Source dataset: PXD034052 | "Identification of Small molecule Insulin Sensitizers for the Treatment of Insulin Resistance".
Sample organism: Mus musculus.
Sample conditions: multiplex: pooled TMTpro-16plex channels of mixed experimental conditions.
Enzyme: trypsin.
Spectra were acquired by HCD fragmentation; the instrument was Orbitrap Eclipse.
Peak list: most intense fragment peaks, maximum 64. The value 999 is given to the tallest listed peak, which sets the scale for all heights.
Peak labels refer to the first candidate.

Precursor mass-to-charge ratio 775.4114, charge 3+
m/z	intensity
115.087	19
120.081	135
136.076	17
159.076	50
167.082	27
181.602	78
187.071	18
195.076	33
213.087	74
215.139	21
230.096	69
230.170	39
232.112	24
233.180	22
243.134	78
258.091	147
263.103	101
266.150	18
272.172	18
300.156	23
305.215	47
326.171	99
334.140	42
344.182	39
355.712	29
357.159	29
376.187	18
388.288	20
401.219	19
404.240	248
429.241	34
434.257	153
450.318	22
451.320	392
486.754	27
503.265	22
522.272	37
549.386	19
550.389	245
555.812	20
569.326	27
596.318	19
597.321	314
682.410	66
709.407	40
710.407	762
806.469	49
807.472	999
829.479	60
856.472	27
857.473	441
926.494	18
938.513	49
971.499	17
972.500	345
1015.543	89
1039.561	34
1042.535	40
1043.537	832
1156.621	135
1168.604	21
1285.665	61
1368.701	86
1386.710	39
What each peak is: 120.081 = immonium F, 136.076 = immonium Y, 159.076 = int N(deam)A-CO, 187.071 = int N(deam)A, 215.139 = int IE-CO, 230.096 = int PC(cam)-CO, 243.134 = int IE, 258.091 = int PC(cam), 263.103 = int FN(deam), 300.156 = int N(deam)AI, 305.215 = whole tag, 326.171 = int IET-H2O, 334.140 = int FN(deam)A, 344.182 = int IET, 355.712 = y(3)++, 357.159 = int PC(cam)V, 376.187 = int LFN(deam), 404.240 = y(4)++, 434.257 = b(1), 451.320 = y(1), 550.389 = y(2), 569.326 = a(2), 597.321 = b(2), 682.410 = a(3), 710.407 = b(3), 807.472 = y(4), 829.479 = a(4), 857.473 = b(4), 938.513 = y(5), 972.500 = b(5), 1015.543 = a(6), 1039.561 = y(6), 1043.537 = b(6), 1156.621 = b(7), 1168.604 = y(7), 1285.665 = b(8), 1368.701 = b(9)-H2O, 1386.710 = b(9)
Candidate: (tmtpro)-EYLFN(deam)AIETMPC(cam)VK(tmtpro) (very strong)
Modified residues: a TMTpro tag on the N-terminus, deamidation on N5, carbamidomethylation on C12 and a TMTpro tag on K14
Molecular formula: C93[13C]14H168N18[15N]4O30S2
Error: +1.5 ppm
Explained intensity: 89%
Backbone bonds with an ion: 13 of 13
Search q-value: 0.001
Species: Mus musculus
Neutral mass: 2323.212 Da
Stretches of unproven order: none